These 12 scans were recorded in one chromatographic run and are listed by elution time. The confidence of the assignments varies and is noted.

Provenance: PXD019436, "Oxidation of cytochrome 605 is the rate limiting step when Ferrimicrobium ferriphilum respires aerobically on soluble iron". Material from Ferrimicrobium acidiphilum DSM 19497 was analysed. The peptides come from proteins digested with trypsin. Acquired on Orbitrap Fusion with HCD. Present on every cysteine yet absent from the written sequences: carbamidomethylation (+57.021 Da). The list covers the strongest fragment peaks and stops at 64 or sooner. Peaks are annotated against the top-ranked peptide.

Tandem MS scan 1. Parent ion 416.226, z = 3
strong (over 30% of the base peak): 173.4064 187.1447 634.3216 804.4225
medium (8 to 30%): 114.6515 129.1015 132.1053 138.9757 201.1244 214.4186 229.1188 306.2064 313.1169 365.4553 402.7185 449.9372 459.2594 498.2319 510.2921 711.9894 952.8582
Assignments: 634.32 (y5), 804.42 (y7), 402.72 (y7^2), 459.26 (y8^2), 229.12 (b2), 201.12 (a2)
Candidate sequences:
1) LDTLGIEDSKR | very likely
Theoretical neutral mass: 1245.6565 Da
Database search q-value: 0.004
Specificity: one end was not made by the enzyme

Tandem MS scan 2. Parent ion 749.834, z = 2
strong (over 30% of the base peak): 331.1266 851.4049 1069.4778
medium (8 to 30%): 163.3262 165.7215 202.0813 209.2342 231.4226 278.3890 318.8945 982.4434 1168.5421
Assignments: 851.40 (y8), 982.44 (y9), 1069.48 (y10), 1168.54 (y11), 202.08 (b2), 331.13 (b3)
Candidate sequences:
1) SNEVSMGNEAAFSR | very likely
Theoretical neutral mass: 1497.6518 Da
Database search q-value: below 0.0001
Specificity: one end was not made by the enzyme

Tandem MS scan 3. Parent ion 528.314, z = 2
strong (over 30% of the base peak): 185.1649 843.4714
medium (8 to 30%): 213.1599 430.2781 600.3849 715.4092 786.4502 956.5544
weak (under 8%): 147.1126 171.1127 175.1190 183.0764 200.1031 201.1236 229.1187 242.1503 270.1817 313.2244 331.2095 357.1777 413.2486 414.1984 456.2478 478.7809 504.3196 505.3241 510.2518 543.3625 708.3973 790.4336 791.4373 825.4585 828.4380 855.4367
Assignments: 175.12 (y1), 331.21 (y3), 430.28 (y4), 543.36 (y5), 600.38 (y6), 715.41 (y7), 786.45 (y8), 843.47 (y9), 956.55 (y10), 478.78 (y10^2), 213.16 (b2), 270.18 (b3), 456.25 (b5), 413.25 (y4-17), 825.46 (y9-18), 185.16 (a2), 171.11 (int. LG), 242.15 (int. LGA), 357.18 (int. LGAD)
Candidate sequences:
1) VLGADGIVGVR | near certain
Theoretical neutral mass: 1054.6135 Da
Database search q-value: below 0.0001
Specificity: one end was not made by the enzyme

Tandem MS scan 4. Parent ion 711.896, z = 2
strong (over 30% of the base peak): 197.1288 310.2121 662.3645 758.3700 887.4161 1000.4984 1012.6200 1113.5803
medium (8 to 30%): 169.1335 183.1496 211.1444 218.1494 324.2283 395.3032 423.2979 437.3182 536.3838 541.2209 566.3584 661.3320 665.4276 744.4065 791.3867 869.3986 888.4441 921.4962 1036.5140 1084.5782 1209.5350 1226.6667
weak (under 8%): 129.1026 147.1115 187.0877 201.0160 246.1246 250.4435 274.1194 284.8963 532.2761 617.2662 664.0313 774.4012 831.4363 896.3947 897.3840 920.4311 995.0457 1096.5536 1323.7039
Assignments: 147.11 (y1), 218.15 (y2), 532.28 (y5), 758.37 (y7), 887.42 (y8), 1000.50 (y9), 1113.58 (y10), 1226.67 (y11), 1323.70 (y12), 662.36 (y12^2), 197.13 (b2), 310.21 (b3), 423.30 (b4), 536.38 (b5), 665.43 (b6), 129.10 (y1-18), 869.40 (y8-18), 1096.55 (y10-17), 169.13 (a2), 395.30 (a4), 183.15 (int. PL-28), 211.14 (int. PL), 324.23 (int. PLI), 566.36 (int. PLIIE)
Candidate sequences:
1) VPLIIEPQ(+0.98)AENAK | very likely
Theoretical neutral mass: 1421.7766 Da
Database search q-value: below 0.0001

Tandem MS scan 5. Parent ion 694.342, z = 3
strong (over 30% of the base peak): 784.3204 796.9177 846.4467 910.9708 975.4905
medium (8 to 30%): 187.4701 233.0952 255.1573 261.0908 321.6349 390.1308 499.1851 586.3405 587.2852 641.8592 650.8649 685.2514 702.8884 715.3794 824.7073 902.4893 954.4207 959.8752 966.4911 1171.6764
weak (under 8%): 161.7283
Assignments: 1171.68 (y10), 586.34 (y10^2), 650.86 (y11^2), 715.38 (y12^2), 796.92 (y13^2), 846.45 (y14^2), 910.97 (y15^2), 975.49 (y16^2), 261.09 (b2), 390.13 (b3), 641.86 (y11-18^2), 966.49 (y16-18^2), 233.10 (a2)
Candidate sequences:
1) MQ(+0.98)EVYQ(+0.98)EPIKESLVTER | very likely
Theoretical neutral mass: 2080.0034 Da
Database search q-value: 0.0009

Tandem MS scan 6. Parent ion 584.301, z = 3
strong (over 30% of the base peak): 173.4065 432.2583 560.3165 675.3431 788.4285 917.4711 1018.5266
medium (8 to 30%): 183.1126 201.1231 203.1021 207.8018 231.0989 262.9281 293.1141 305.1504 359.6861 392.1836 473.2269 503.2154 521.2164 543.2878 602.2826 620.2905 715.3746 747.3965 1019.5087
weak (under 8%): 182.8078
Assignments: 432.26 (y4), 560.32 (y5), 675.34 (y6), 788.43 (y7), 917.47 (y8), 1018.53 (y9), 392.18 (b3), 620.29 (b5), 543.29 (y5-17), 503.22 (b4-18), 602.28 (b5-18), 715.37 (b6-18), 201.12 (a2), 203.10 (int. TE-28), 231.10 (int. TE), 293.11 (int. YE)
Candidate sequences:
1) Q(+0.98)VYEVLTELDQGSLR | near certain
Theoretical neutral mass: 1749.8785 Da
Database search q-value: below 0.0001

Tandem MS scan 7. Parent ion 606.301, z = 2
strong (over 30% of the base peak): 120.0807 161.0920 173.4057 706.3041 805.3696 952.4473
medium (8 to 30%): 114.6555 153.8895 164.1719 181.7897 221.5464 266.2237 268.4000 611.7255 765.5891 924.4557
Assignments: 161.09 (y2), 706.30 (b7), 805.37 (b8), 952.45 (b9), 120.08 (Imm-F)
Candidate sequences:
1) YGLGADEVFVAA | very likely
Theoretical neutral mass: 1210.5870 Da
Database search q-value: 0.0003
Specificity: one end was not made by the enzyme

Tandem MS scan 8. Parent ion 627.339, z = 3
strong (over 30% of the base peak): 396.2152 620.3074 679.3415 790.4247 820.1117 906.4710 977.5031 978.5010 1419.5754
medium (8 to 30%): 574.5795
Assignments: 679.34 (y5), 906.47 (y7), 977.50 (y8), 620.31 (b7), 790.42 (b9)
Candidate sequences:
1) GHPVSAAVALANLDIFER | very likely
Theoretical neutral mass: 1878.9952 Da
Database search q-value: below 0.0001
Specificity: one end was not made by the enzyme

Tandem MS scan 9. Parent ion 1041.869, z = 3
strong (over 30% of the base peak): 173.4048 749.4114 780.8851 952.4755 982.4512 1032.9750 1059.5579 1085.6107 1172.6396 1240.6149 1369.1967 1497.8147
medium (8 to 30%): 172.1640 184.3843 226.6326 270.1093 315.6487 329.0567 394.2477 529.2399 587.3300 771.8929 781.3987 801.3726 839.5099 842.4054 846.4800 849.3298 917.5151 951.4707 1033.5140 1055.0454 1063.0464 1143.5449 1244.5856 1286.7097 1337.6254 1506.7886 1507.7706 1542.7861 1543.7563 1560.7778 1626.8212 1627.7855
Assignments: 846.48 (y7), 917.52 (y8), 1085.61 (y10), 1172.64 (y11), 1497.81 (y14), 749.41 (y14^2), 1369.20 (y27^2), 781.40 (b8), 270.11 (b3-18)
Candidate sequences:
1) ASQ(+0.98)VPPSLVESSASGLDPDISPAAAYLQVPR | toss-up

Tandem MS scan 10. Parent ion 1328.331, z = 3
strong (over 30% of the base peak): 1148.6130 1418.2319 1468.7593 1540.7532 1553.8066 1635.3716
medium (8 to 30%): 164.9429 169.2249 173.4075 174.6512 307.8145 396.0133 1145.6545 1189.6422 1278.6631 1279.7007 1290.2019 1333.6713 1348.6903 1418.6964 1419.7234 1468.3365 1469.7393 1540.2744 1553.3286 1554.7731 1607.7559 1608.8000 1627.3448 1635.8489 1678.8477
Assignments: 1148.61 (y11), 1348.69 (y13), 1419.72 (y14), 1418.23 (y29^2), 1468.76 (y30^2), 1553.81 (y32^2), 1678.85 (y34^2)
Candidate sequences:
1) FAGSTYSYGITGLSGAHPLN(+0.98)APIVGMAAEPGGTGYWLVAK | toss-up

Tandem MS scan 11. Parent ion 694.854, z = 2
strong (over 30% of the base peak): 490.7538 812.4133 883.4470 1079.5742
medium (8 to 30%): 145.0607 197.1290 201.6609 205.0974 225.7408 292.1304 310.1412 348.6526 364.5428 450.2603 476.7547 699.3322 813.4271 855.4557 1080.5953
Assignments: 310.14 (y3), 699.33 (b5), 812.41 (b6), 883.45 (b7), 490.75 (b8^2), 1079.57 (b9), 145.06 (y2-18), 292.13 (y3-18), 855.46 (a7), 197.13 (int. PV), 205.10 (int. FG)
Candidate sequences:
1) FLHDWLAPVFGS | very likely
Theoretical neutral mass: 1387.6925 Da
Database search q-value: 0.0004
Specificity: one end was not made by the enzyme

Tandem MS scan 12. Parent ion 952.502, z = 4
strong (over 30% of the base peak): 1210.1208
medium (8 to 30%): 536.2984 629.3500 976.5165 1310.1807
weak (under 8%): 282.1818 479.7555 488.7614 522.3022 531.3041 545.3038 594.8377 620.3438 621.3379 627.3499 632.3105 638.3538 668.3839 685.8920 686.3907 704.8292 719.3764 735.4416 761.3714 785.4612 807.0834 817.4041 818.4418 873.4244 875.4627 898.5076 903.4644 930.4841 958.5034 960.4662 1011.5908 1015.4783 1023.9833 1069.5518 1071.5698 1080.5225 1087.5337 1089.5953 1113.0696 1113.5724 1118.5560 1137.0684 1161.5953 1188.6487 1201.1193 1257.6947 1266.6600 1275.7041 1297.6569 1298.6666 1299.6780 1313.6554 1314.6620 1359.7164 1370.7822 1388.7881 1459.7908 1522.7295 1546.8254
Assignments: 735.44 (y6), 898.51 (y7), 1011.59 (y8), 1459.79 (y12), 1546.83 (y13), 1069.55 (y18^2), 1113.07 (y19^2), 1161.60 (y20^2), 1210.12 (y21^2), 807.08 (y21^3), 1266.66 (y22^2), 1310.18 (y23^2), 1359.72 (y24^2), 719.38 (b7), 818.44 (b8), 875.46 (b9), 976.52 (b10), 488.76 (b10^2), 1089.60 (b11), 545.30 (b11^2), 594.84 (b12^2), 1275.70 (b13), 638.35 (b13^2), 1388.79 (b14), 1201.12 (y21-18^2), 958.50 (b10-18), 479.76 (b10-18^2), 536.30 (b11-18^2), 1257.69 (b13-18), 629.35 (b13-18^2), 1370.78 (b14-18), 685.89 (b14-18^2), 686.39 (b14-17^2), 1113.57 (y19^2 iso1)
Candidate sequences:
1) SSTKPAFVGTLVSLPPSPLQ(+0.98)HDSPTSYLYFTNLLK | likely